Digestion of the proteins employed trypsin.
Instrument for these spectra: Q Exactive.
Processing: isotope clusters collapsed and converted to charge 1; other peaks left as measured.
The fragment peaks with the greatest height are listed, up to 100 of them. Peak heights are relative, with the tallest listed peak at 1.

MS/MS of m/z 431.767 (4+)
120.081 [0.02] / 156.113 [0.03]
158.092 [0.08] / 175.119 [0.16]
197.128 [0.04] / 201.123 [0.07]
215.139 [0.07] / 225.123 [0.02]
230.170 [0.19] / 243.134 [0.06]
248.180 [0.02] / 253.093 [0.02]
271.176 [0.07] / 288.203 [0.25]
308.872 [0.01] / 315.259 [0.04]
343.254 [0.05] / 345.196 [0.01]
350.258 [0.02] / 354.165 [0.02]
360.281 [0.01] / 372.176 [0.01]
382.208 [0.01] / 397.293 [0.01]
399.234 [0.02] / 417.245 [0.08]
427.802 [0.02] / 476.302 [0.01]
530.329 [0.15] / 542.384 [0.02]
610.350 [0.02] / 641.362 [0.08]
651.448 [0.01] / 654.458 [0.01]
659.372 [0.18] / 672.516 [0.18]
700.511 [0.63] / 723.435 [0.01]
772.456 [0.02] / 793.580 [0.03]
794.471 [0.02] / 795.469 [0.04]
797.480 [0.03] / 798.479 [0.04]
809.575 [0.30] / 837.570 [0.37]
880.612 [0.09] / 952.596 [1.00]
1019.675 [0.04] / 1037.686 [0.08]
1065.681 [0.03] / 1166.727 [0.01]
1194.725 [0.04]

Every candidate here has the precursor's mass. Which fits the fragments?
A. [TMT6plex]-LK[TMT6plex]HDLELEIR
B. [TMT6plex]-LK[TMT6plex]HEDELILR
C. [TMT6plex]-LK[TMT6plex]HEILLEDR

A, i.e. [TMT6plex]-LK[TMT6plex]HDLELEIR.

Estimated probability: 0.99
Interpreted peaks: 158.092 is y1-17; 175.119 is y1; 215.139 is internal LE-28; 225.123 is internal LE-18; 230.170 is tag ion; 243.134 is internal LE; 253.093 is internal HD; 271.176 is y2-17; 288.203 is y2; 315.259 is a1; 343.254 is b1; 354.165 is internal ELE-18; 372.176 is internal ELE; 399.234 is y3-18; 417.245 is y3; 530.329 is y4; 610.350 is internal K[TMT6plex]HD; 641.362 is y5-18; 659.372 is y5; 672.516 is a2; 700.511 is b2; 723.435 is internal K[TMT6plex]HDL; 772.456 is y6; 809.575 is a3; 837.570 is b3; 952.596 is b4; 1037.686 is a5; 1065.681 is b5; 1166.727 is a6; 1194.725 is b6